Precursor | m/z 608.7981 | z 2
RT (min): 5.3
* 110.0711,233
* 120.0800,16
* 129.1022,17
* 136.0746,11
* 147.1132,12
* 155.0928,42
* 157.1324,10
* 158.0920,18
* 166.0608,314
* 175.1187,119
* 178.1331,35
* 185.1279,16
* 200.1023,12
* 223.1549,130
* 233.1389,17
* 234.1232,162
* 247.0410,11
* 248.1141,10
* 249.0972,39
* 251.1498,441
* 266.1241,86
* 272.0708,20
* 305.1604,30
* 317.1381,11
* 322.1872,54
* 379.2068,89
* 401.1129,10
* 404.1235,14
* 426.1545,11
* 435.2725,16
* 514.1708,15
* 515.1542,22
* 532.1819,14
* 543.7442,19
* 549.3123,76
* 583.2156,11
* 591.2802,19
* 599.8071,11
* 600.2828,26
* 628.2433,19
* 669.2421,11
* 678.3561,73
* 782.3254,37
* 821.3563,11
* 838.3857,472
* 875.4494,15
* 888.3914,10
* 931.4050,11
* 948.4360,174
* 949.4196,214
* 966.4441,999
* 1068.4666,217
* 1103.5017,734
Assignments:
110.07,imm. H
120.08,imm. F
158.09,y1-NH3
175.12,y1
223.15,a2
233.14,b2-H2O
251.15,b2
266.12,int. HQ
305.16,y2-NH3
322.19,y2
379.21,b3
404.12,int. C(+57.02)EN
426.15,int. HQC(+57.02)
435.27,y3
532.18,int. QC(+57.02)EN
543.74,y8-NH3^2
549.31,y4
600.28,parent-NH3^2
678.36,y5
782.33,b6
821.36,y6-NH3
838.39,y6
948.44,y7-H2O
949.42,y7-NH3
966.44,y7
1103.50,y8
Peptide call: IHQC(+57.02)ENIFR
Reliability: very high
PTMs: carbamidomethylation on C4 | Elemental formula: C52H81N17O15S | Monoisotopic mass: 1215.5819 Da | Error: -0.2 ppm | Explained intensity: 79% | Cleavages seen: 8 of 8 | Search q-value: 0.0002

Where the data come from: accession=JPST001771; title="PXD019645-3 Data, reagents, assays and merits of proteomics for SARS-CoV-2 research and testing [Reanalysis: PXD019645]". Protease: trypsin. Tandem mass spectra were obtained on Orbitrap Fusion Lumos.